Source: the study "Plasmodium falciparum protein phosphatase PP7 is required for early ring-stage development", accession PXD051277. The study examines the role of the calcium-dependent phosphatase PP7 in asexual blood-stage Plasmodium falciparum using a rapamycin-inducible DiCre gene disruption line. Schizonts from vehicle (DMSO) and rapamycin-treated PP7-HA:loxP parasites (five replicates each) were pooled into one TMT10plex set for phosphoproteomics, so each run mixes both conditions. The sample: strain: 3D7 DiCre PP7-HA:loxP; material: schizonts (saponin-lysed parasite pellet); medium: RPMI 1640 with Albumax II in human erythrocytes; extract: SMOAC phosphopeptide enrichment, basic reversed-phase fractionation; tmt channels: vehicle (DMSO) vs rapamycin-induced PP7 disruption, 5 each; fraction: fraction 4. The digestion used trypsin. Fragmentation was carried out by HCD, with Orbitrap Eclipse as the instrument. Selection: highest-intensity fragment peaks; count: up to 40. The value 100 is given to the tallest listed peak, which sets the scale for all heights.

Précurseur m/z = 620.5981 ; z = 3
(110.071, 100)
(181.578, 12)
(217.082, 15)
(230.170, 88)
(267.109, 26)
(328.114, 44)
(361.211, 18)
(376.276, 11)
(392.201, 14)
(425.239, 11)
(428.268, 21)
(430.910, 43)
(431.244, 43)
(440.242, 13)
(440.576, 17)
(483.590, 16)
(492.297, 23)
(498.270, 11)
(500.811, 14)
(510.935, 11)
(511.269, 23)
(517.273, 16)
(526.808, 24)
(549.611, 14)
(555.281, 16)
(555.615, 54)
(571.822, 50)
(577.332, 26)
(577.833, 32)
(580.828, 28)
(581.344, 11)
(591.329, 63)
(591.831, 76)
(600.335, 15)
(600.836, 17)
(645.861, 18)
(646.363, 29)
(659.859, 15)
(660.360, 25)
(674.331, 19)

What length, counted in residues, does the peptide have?
It has 10 residues.

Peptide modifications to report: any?
Modified: yes (a TMT 6/10/11-plex tag on the N-terminus, a TMT 6/10/11-plex tag on K3, phosphorylation on S5 and phosphorylation on T9).

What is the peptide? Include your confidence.
(+229.16)-MHK(+229.16)QS(+79.97)EHET(+79.97)D
Probability: 99%

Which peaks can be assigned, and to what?
110.071 imm. H; 217.082 y2-H3PO4; 230.170 cleaved tag; 361.211 b1; 428.268 b3^2; 492.297 b4^2; 498.270 b2; 526.808 b5-H3PO4^2; 591.329 b6-H3PO4^2; 591.831 b6-H3PO4^2 M+1; 659.859 b7-H3PO4^2

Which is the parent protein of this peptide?
U3 small nucleolar RNA-associated protein 7, putative (PF3D7_0722600, Q8IBM7), residues 593 to 602.

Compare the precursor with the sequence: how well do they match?
The m/z calculates to 620.5982, so the error is -0.2 ppm.

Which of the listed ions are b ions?
b1, b2, b3 and b4.

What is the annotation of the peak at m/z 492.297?
m/z 492.297 is assigned as b4^2, that is, the first 4 residues (MHKQ), charge 2+.